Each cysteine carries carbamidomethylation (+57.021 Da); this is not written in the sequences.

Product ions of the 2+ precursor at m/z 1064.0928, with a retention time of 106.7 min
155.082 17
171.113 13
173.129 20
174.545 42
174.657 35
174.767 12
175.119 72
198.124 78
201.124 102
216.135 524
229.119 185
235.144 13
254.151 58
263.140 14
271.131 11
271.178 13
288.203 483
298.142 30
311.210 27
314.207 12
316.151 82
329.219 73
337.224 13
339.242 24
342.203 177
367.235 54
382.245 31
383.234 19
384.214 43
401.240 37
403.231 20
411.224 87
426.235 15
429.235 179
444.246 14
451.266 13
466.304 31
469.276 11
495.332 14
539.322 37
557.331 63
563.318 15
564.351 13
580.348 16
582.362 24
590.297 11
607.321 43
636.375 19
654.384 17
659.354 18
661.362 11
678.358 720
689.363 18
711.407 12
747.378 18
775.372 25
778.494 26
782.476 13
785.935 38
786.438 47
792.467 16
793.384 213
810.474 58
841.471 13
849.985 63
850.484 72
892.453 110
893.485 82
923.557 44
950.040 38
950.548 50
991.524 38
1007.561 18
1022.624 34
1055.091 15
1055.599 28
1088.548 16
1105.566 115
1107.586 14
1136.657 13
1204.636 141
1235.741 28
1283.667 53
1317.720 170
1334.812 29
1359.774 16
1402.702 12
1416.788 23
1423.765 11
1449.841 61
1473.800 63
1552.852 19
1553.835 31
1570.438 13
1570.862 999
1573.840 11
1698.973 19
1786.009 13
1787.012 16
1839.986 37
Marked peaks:
175.119,y1 +R
288.203,y2 +L
403.231,y3 +D
607.321,y5 +GF
678.358,y6 +A
793.384,y7 +N(+0.98)
892.453,y8 +V
991.524,y9 +V
1105.566,y10 +N
1204.636,y11 +V
1317.720,y12 +I
1416.788,y13 +V
1473.800,y14 +G
1570.862,y15 +P
785.935,y15^2
849.985,y16^2 +K
950.040,y18^2 +LS
1007.561,y19^2 +D
229.119,b2 +ID
342.203,b3 +L
429.235,b4 +S
557.331,b5 +K
654.384,b6 +P
711.407,b7 +G
810.474,b8 +V
923.557,b9 +I
1022.624,b10 +V
1235.741,b12 +NV
1334.812,b13 +V
1449.841,b14 +N(+0.98)
1839.986,b18
271.178,y2-17
590.297,y5-17
775.372,y7-18
1088.548,y10-17
1552.852,y15-18
1553.835,y15-17
841.471,y16-17^2
411.224,b4-18
539.322,b5-18
636.375,b6-18
792.467,b8-18
201.124,a2
314.207,a3
401.240,a4
782.476,a8
1055.091,precursor-18^2
155.082,int. PG
198.124,int. SK-18
216.135,int. SK
254.151,int. PGV
298.142,int. DLS-18
311.210,int. LSK-18
316.151,int. DLS
329.219,int. LSK
367.235,int. PGVI
382.245,int. KPGV
444.246,int. DLSK
466.304,int. PGVIV
580.348,int. PGVIVN
786.438,y15^2 iso1
850.484,y16^2 iso1
950.548,y18^2 iso1
1055.599,precursor-18^2 iso1
Best hit: IDLSKPGVIVNVVN(+0.98)AGFDLR
Confidence: secure, 99%
Mods: deamidation on N14
Elemental formula: C96H159N25O29
Calculated monoisotopic mass: 2126.1736 Da
Error: -1.2 ppm
Bond coverage: 18 of 19
Precursor neutral mass: 2126.171 Da
Order not fixed by the main ion series: G16-F17

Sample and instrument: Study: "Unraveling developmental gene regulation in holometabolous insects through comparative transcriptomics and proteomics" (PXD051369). Species: Bombyx mori. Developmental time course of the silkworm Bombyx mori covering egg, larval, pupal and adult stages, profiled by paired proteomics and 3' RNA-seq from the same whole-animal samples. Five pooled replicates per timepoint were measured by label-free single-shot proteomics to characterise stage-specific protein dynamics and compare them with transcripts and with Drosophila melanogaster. The protease here was trypsin. The instrument in this experiment was Orbitrap Exploris 480; ions were fragmented by HCD.